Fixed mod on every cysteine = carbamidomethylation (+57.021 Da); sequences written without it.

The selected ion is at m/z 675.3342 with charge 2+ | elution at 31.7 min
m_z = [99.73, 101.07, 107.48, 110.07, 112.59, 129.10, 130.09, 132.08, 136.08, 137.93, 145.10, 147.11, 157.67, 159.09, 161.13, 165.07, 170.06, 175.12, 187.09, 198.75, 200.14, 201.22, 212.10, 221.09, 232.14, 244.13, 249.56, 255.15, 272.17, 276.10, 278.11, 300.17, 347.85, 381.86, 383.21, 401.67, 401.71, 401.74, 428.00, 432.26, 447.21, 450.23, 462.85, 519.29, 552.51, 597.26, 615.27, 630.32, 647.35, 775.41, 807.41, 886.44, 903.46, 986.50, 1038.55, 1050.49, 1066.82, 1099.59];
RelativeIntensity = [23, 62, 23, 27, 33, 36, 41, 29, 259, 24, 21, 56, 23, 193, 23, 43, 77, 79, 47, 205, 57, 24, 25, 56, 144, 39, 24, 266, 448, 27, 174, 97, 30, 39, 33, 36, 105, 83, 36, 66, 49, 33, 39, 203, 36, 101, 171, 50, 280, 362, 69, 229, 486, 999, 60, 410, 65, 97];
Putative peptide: WIM(ox)QQQSTVGR, probability 99%
PTMs: oxidation on M3 | Monoisotopic mass: 1348.6558 Da | Share of listed intensity explained: 61% | Backbone bonds with an ion: 8 of 10
Labelled peaks: 986.50: y9-CH4SO; 903.46: y8; 272.17: a2; 1050.49: y9; 775.41: y7; 647.35: y6; 886.44: y8-NH3; 519.29: y5; 159.09: immonium W; 232.14: y2; 300.17: b2; 175.12: y1; 432.26: y4; 101.07: immonium Q; 630.32: y6-NH3; 447.21: b3; 383.21: b3-CH4SO; 276.10: internal M(ox)Q

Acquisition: Origin (species): Schistosoma mansoni. Digested with trypsin. Run on Q Exactive HF.